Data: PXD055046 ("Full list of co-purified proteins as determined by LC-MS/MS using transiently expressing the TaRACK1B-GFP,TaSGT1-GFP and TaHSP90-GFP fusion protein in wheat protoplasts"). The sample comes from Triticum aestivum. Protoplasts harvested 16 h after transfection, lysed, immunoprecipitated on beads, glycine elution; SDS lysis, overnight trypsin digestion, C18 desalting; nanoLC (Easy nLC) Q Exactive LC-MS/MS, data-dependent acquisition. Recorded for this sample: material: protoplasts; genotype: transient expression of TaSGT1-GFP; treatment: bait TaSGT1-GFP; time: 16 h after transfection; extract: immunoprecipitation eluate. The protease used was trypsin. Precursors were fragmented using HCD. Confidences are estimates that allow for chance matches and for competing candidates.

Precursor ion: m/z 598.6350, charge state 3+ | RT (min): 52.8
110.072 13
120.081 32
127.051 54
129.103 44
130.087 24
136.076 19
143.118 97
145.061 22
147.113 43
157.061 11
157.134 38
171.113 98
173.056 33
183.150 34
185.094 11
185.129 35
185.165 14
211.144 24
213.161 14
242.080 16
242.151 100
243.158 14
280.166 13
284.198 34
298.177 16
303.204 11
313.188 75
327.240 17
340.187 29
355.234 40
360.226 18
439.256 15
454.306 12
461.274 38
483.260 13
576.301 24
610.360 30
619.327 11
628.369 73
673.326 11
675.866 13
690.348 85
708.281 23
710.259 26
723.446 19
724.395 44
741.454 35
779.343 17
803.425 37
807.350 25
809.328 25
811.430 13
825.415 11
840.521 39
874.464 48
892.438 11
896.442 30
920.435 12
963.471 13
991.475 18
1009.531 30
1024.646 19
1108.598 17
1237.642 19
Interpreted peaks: [(147.113, "y1 +K"), (303.204, "y3 +GV"), (360.226, "y4 +G"), (461.274, "y5 +T"), (576.301, "y6 +D"), (690.348, "y7 +N"), (803.425, "y8 +I"), (874.464, "y9 +A"), (1237.642, "y12 +E[Cation:Na]VI"), (619.327, "y12^2+"), (675.866, "y13^2+ +L"), (724.395, "y14^2+ +P"), (811.430, "y16^2+ +SS"), (173.056, "b2 +GD"), (708.281, "b7"), (807.350, "b8 +V"), (920.435, "b9 +I"), (991.475, "b10 +A"), (129.103, "y1-18"), (130.087, "y1-17"), (242.080, "b3-18"), (145.061, "a2"), (892.438, "a9"), (280.166, "int SPL-18"), (284.198, "int VIA"), (298.177, "int SPL")]
Top hit: GDSSPLEVIAINDTGGVK and a sodium ion in place of a proton (+21.982 Da), position not fixed by the fragments
Estimated confidence: fairly high
Observed mass: 1792.883 Da